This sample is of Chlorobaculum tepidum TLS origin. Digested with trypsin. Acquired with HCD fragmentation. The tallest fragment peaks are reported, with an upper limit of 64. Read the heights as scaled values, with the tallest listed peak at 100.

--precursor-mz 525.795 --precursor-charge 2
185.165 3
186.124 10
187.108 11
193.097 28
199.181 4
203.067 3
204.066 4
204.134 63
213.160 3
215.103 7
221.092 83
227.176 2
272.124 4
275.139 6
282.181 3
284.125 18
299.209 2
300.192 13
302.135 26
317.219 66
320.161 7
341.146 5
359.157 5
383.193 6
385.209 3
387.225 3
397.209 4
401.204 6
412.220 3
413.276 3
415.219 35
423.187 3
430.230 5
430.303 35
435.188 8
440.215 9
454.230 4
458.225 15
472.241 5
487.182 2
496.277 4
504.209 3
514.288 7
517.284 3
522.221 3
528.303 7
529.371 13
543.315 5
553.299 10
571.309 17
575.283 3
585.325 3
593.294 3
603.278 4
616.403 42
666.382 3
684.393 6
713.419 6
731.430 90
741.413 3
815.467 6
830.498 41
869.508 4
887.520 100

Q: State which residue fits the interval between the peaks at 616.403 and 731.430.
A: Gap of 115.027 observed, consistent with residue mass 115.027 for aspartate (D).

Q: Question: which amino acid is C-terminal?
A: Residue: lysine (K).

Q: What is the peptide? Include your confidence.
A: YGVDSVIIGK
Est. probability: 0.99
Other contenders: none

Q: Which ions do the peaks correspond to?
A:
m/z 185.165: internal-VI-CO
m/z 186.124: y2-H2O+
m/z 187.108: y2-NH3+
m/z 193.097: a2+
m/z 199.181: internal-II-CO
m/z 203.067: internal-DS
m/z 204.134: y2+
m/z 213.160: internal-VI
m/z 215.103: internal-VD
m/z 221.092: b2+
m/z 227.176: internal-II
m/z 272.124: internal-GVD
m/z 284.125: internal-VDS-H2O
m/z 299.209: y3-H2O+
m/z 300.192: y3-NH3+
m/z 302.135: internal-VDS
m/z 317.219: y3+
m/z 320.161: b3+
m/z 359.157: internal-GVDS
m/z 401.204: internal-VDSV
m/z 413.276: y4-NH3+
m/z 415.219: internal-DSVI
m/z 430.303: y4+
m/z 435.188: b4+
m/z 504.209: b5-H2O+
m/z 517.284: p-NH3++
m/z 522.221: b5+
m/z 529.371: y5+
m/z 603.278: b6-H2O+
m/z 616.403: y6+
m/z 713.419: y7-H2O+
m/z 731.430: y7+
m/z 830.498: y8+
m/z 869.508: y9-H2O+
m/z 887.520: y9+

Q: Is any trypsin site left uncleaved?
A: The peptide contains none.